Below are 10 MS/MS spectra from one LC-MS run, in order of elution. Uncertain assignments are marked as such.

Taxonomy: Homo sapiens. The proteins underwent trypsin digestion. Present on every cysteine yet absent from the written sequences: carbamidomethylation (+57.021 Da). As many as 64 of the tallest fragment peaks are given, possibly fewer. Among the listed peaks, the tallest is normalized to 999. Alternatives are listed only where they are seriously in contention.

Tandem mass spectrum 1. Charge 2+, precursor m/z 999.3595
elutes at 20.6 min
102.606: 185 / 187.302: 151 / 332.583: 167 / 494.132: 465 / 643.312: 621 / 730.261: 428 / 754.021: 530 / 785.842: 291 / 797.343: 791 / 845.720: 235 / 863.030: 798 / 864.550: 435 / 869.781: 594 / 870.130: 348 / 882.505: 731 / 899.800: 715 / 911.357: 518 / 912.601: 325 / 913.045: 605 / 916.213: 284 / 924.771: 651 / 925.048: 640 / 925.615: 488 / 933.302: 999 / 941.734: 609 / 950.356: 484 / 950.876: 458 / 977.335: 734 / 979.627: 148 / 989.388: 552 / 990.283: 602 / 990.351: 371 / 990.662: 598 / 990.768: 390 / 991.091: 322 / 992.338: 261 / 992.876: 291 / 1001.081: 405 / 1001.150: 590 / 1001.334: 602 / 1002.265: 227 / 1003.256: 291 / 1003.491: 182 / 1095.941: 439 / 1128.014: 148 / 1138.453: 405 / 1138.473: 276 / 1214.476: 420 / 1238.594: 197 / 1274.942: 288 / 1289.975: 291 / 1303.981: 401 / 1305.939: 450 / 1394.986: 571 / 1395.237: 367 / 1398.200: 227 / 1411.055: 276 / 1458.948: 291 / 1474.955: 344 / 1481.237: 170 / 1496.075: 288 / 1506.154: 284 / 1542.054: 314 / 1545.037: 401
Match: Y(+79.97)YSHVDYRDY(+79.97)DEGR
Reliability: very low, 20%
Not ruled out: YY(+79.97)SHVDYRDY(+79.97)DEGR (very low, 15%); Y(+79.97)YSHVDY(+79.97)RDYDEGR (very low, 10%); YY(+79.97)SHVDY(+79.97)RDYDEGR (very low, 5%)
Peaks accounted for (top candidate):
* 990.351 = y7
* 494.132 = b3
* 730.261 = b5
* 950.356 = precursor-H3PO4++

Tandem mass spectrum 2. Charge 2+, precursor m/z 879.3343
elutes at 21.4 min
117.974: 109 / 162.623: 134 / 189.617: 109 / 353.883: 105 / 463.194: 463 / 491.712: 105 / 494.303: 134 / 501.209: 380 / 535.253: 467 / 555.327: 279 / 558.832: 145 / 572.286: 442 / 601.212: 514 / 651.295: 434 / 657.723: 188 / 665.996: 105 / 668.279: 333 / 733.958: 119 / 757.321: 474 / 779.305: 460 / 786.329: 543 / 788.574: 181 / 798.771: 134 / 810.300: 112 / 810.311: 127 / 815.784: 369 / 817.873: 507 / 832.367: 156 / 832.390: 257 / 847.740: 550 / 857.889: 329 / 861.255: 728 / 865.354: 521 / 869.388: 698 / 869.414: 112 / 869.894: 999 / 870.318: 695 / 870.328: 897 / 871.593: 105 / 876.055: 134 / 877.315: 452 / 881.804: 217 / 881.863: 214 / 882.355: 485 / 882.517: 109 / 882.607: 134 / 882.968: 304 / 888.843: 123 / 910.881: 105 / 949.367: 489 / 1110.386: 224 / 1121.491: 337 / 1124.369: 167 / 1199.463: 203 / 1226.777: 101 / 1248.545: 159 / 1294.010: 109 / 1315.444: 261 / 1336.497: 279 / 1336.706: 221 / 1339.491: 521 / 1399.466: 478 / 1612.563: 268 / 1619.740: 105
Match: KTESGMY(+79.97)ACDLCDK
Reliability: high, 90%
Modified residues: phosphorylation on Y7
Peaks accounted for:
* 535.253 = y4
* 810.311 = y6
* 1124.369 = y8
* 1399.466 = y11
* 877.315 = b7
* 1336.497 = b11
* 870.328 = precursor-H2O++

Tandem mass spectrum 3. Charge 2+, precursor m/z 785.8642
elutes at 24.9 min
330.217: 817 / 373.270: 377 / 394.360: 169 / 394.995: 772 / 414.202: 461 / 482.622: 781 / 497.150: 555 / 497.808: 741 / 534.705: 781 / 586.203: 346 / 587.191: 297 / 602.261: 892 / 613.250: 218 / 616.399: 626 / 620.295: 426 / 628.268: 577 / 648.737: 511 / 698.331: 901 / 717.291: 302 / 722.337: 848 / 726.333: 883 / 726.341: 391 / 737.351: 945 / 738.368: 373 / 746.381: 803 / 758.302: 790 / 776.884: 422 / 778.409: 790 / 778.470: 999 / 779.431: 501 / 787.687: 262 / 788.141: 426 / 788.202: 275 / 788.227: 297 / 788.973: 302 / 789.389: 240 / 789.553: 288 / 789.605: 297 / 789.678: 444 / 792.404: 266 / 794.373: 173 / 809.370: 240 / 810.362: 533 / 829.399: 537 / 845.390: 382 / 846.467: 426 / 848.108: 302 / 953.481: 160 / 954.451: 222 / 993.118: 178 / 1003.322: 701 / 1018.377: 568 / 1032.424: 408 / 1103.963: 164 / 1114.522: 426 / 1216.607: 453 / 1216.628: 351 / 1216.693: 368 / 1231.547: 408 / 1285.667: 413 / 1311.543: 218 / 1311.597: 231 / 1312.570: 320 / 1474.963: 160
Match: ANSPTMDKLLADS(+79.97)K
Reliability: high, 90%
Modified residues: phosphorylation on S13
Peaks accounted for:
* 613.250 = y5
* 726.341 = y6
* 602.261 = b6
* 717.291 = b7
* 845.390 = b8
* 620.295 = b12-H2O++

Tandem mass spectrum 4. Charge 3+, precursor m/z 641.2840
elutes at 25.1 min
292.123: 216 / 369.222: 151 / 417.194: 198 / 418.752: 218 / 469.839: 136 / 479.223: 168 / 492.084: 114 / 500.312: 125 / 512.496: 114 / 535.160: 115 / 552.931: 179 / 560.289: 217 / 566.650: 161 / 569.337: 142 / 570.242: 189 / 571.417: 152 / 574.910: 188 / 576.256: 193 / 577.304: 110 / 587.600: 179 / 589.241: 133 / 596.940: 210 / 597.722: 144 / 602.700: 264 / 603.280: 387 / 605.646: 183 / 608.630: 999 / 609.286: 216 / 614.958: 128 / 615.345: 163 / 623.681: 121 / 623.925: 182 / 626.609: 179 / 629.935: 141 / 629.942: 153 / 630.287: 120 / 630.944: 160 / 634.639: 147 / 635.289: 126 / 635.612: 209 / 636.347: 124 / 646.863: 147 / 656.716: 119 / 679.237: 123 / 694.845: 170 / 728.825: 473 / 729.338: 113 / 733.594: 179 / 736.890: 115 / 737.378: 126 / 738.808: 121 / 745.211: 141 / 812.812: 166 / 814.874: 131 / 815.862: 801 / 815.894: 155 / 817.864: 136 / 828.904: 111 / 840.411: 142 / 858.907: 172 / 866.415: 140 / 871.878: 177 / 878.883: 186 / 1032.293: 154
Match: YQY(+79.97)GGLNSGRPVT(+79.97)PPR
Reliability: low, 50%
Not ruled out: YQY(+79.97)GGLNS(+79.97)GRPVTPPR (very low, 10%)
Peaks accounted for (top candidate):
* 369.222 = y3
* 815.862 = y14++
* 292.123 = b2
* 535.160 = b3
* 729.338 = y6-NH3
* 608.630 = precursor-H3PO4+++
* 635.289 = precursor-H2O+++
* 635.612 = precursor-NH3+++

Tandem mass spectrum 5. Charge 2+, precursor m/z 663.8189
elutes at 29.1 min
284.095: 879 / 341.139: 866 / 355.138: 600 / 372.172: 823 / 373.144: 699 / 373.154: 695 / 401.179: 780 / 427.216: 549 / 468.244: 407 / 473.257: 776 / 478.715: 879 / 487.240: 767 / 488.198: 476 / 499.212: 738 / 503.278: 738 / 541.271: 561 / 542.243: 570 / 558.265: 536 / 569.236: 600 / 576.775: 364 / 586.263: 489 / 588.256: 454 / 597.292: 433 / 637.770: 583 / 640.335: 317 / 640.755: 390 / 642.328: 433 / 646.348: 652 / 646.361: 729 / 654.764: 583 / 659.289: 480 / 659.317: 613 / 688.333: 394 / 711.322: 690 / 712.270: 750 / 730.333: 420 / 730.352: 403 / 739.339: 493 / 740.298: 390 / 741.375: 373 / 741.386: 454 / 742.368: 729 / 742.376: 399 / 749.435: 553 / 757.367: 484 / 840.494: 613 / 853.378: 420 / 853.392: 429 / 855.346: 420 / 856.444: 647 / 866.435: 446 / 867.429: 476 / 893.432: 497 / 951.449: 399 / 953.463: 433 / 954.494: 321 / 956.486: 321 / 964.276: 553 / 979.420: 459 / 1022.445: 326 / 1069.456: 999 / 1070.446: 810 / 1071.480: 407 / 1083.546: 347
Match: GWQDVTATSAYK
Reliability: high, 90%
Modified residues: none
Peaks accounted for:
* 468.244 = y4
* 640.335 = y6
* 741.375 = y7
* 1083.546 = y10
* 372.172 = b3
* 586.263 = b5
* 355.138 = b3-NH3
* 569.236 = b5-NH3

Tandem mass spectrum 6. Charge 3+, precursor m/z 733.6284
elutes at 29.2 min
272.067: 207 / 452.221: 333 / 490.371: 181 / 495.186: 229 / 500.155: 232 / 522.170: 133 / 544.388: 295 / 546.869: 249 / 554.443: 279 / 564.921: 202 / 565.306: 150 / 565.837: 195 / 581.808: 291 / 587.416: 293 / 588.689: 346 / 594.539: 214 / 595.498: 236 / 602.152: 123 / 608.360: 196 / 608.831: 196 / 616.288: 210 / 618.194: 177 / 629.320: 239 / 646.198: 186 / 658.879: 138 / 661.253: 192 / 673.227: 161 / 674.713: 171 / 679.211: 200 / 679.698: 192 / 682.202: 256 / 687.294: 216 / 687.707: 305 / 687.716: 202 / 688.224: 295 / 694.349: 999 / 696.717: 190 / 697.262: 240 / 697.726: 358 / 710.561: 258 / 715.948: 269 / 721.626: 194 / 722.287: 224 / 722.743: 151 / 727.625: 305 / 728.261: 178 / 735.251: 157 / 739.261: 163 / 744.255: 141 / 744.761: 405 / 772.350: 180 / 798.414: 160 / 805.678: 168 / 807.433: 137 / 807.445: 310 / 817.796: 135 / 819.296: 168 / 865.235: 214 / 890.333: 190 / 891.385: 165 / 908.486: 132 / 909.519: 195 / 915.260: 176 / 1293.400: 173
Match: ECERDY(+79.97)QDDTLELYNR
Reliability: high, 90%
Modified residues: phosphorylation on Y6
Peaks accounted for:
* 452.221 = y3
* 565.306 = y4
* 694.349 = y5
* 807.433 = y6
* 908.486 = y7
* 588.689 = b8++
* 646.198 = b9++
* 696.717 = b10++
* 817.796 = b12++
* 272.067 = b2-H2O
* 673.227 = b5-NH3
* 915.260 = b6-H2O
* 522.170 = b7-H2O++
* 687.716 = b10-H2O++
* 688.224 = b10-NH3++
* 744.255 = b11-H2O++
* 744.761 = b11-NH3++
* 727.625 = precursor-H2O+++

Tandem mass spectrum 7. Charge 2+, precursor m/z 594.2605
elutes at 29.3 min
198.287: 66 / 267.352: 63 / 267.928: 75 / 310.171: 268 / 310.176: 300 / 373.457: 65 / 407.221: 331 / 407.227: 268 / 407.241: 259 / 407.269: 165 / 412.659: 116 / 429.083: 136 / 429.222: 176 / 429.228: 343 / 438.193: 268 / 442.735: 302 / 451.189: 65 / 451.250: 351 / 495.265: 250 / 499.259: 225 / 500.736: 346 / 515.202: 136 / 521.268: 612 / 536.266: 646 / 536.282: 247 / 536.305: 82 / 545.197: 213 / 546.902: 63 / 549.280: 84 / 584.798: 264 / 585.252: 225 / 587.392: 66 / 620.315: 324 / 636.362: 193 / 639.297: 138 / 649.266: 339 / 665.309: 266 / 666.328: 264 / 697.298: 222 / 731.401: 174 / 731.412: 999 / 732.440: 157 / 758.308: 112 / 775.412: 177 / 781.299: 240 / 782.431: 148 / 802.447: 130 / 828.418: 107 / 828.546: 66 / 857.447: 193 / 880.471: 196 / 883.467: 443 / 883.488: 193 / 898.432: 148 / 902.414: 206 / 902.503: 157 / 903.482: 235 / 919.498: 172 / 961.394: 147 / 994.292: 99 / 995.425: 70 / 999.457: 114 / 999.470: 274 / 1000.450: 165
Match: GMTS(+79.97)PINPYK
Reliability: high, 90%
Not ruled out: GMT(+79.97)SPINPYK (very low, 5%)
Modified residues: phosphorylation on S4
Peaks accounted for (top candidate):
* 310.176 = y2
* 407.227 = y3
* 521.268 = y4
* 731.412 = y6
* 999.457 = y8
* 781.299 = b7
* 451.250 = y8-H3PO4++
* 585.252 = precursor-H2O++

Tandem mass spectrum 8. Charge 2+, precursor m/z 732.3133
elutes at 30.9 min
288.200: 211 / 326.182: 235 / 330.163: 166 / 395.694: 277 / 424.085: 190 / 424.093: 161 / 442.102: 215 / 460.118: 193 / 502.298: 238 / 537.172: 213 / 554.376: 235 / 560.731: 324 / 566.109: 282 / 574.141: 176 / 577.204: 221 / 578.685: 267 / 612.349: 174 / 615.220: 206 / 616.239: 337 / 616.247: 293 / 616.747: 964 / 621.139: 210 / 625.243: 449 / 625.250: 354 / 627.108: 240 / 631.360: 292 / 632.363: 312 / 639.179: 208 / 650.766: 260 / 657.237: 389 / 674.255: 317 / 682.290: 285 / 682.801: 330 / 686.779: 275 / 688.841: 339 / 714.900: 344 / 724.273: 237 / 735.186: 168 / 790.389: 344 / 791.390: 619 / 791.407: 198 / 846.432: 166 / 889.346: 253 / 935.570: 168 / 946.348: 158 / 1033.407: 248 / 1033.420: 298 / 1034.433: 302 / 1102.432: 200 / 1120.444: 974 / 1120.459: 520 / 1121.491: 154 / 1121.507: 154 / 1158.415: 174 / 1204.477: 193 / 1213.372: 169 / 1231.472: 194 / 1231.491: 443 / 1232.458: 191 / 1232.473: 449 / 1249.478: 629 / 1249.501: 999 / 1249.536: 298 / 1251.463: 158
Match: TIESY(+79.97)CQDVLR
Reliability: very high, 99%
Modified residues: phosphorylation on Y5
Peaks accounted for:
* 288.200 = y2
* 502.298 = y4
* 790.389 = y6
* 395.694 = y6++
* 1033.420 = y7
* 1120.444 = y8
* 560.731 = y8++
* 1249.501 = y9
* 625.250 = y9++
* 674.255 = b5
* 612.349 = y5-H2O
* 1102.432 = y8-H2O
* 1231.472 = y9-H2O
* 1232.458 = y9-NH3
* 616.247 = y9-H2O++
* 616.747 = y9-NH3++
* 1158.415 = b9-H2O
* 330.163 = IES internal

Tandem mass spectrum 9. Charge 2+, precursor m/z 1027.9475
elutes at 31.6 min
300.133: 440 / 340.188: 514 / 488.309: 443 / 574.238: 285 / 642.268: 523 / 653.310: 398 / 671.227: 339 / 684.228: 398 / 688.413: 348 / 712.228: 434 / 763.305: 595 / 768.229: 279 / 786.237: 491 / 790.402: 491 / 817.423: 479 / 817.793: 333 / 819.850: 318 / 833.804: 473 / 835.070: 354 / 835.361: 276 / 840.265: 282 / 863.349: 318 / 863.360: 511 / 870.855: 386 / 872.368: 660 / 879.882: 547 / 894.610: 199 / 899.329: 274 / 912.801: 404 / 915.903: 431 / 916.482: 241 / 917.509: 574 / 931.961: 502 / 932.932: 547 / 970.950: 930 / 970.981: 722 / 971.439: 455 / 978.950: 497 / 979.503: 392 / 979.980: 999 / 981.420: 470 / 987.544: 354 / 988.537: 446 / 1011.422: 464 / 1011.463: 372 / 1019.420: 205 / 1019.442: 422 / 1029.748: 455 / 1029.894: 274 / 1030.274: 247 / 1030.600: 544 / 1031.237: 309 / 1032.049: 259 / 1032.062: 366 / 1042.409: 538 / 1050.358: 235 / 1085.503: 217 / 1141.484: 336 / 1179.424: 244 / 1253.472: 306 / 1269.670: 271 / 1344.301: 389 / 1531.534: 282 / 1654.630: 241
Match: NGTSGSDS(+79.97)PGQAVEAEEIVK
Reliability: low, 40%
Not ruled out: NGTS(+79.97)GSDSPGQAVEAEEIVK (very low, 25%); NGTSGS(+79.97)DSPGQAVEAEEIVK (very low, 15%); NGT(+79.97)SGSDSPGQAVEAEEIVK (very low, 10%)
Peaks accounted for (top candidate):
* 488.309 = y4
* 817.423 = y7
* 916.482 = y8
* 987.544 = y9
* 1269.670 = y12
* 786.237 = b8
* 768.229 = b8-H2O
* 1050.358 = b11-H2O
* 978.950 = precursor-H3PO4++
* 1019.442 = precursor-NH3++

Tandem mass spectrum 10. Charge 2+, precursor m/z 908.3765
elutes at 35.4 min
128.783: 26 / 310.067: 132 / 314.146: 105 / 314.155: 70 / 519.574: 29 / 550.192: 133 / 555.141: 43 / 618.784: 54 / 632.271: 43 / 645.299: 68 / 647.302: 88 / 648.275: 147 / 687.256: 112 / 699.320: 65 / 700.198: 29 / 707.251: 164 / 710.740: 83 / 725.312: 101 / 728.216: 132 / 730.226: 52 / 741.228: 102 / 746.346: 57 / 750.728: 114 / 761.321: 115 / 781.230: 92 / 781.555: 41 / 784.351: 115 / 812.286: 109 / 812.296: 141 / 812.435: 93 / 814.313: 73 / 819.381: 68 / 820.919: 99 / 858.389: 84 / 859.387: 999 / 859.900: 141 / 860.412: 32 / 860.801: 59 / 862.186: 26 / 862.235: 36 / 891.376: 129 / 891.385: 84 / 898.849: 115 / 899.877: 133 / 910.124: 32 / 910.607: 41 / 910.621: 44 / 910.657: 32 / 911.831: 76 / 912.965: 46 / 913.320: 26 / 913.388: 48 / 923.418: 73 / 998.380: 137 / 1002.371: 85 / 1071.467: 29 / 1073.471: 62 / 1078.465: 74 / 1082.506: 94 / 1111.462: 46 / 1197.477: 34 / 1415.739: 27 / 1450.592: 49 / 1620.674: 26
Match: KAS(+79.97)PPSGLWSPAY(+79.97)ASH
Reliability: moderate, 80%
Not ruled out: KAS(+79.97)PPSGLWS(+79.97)PAYASH (very low, 10%)
Peaks accounted for (top candidate):
* 314.146 = y3
* 812.296 = y7
* 998.380 = y8
* 1111.462 = y9
* 725.312 = y13++
* 648.275 = b6
* 707.251 = y6-H2O
* 1073.471 = b10-H2O
* 859.387 = precursor-H3PO4++
* 899.877 = precursor-NH3++